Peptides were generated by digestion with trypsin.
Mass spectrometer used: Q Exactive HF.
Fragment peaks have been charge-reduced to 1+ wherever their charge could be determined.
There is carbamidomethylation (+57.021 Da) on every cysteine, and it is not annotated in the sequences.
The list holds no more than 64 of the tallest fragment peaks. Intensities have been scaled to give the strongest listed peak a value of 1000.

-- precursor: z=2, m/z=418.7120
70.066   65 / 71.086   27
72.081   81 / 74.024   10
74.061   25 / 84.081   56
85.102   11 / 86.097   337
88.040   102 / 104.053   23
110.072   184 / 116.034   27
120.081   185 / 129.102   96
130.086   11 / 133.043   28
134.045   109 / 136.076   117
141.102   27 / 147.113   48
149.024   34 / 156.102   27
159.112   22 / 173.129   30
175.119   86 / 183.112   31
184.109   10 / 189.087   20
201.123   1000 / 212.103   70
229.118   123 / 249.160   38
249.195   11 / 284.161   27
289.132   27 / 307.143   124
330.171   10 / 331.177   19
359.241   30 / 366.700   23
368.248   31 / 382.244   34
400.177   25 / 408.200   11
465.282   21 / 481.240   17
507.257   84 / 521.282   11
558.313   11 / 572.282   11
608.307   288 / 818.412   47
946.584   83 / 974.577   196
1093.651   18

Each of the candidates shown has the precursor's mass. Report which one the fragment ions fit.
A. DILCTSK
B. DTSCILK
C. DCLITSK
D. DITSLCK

Selected: D, DITSLCK. Ion matches (b and y): 3 for A, 1 for B, 1 for C and 5 for D.

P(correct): 0.95
Peak identities:
m/z 147.113: y_1
m/z 307.143: y_2
m/z 507.257: y_4
m/z 608.307: y_5
m/z 229.118: b_2
m/z 129.102: y_1-H2O
m/z 130.086: y_1-NH3
m/z 289.132: y_2-H2O
m/z 88.040: a_1
m/z 201.123: a_2
m/z 189.087: TS internal
m/z 74.061: T immonium
m/z 84.081: K-NH3 immonium
m/z 86.097: L/I immonium
m/z 133.043: C(cam) immonium